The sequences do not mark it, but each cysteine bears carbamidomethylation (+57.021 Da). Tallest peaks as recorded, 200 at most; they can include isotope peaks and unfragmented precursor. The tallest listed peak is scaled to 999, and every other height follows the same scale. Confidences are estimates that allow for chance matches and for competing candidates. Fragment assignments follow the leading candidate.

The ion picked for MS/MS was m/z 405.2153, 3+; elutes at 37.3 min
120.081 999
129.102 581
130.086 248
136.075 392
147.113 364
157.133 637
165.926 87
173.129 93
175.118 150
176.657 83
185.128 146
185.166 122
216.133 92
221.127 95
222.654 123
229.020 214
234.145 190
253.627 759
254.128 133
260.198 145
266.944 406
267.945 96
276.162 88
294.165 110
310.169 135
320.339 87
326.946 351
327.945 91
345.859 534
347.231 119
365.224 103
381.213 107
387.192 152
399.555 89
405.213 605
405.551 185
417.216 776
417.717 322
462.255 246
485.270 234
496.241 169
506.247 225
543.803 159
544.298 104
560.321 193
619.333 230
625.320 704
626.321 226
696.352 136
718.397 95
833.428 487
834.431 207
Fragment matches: 147.113: y1 +K; 234.145: y2 +S; 381.213: y3 +F; 496.241: y4 +D; 294.165: b2 +HR; 506.247: b4 +PD; 253.627: b4^2; 619.333: b5 +L; 310.169: b5^2; 718.397: b6 +V; 833.428: b7 +D; 417.216: b7^2; 129.102: y1-H2O; 130.086: y1-NH3; 216.133: y2-H2O; 405.213: prec^3; 120.081: immonium F; 254.128: b4^2 iso1; 405.551: prec^3 iso1; 417.717: b7^2 iso1; 834.431: b7 iso1
Proposed sequence: HRPDLVDFSK - very high
Modifications: none
Elemental formula: C54H84N16O16
Mass error: -0.9 ppm
Matched intensity: 52%
Taxon: Homo sapiens
Residues whose order the peaks leave open: H1-R2, P3-D4

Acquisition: Derived from Homo sapiens. Recorded for this sample: material: frontal cortex; clinical group: Alzheimer's disease. Proteolytic enzyme: trypsin. Instrument: Orbitrap Eclipse, HCD.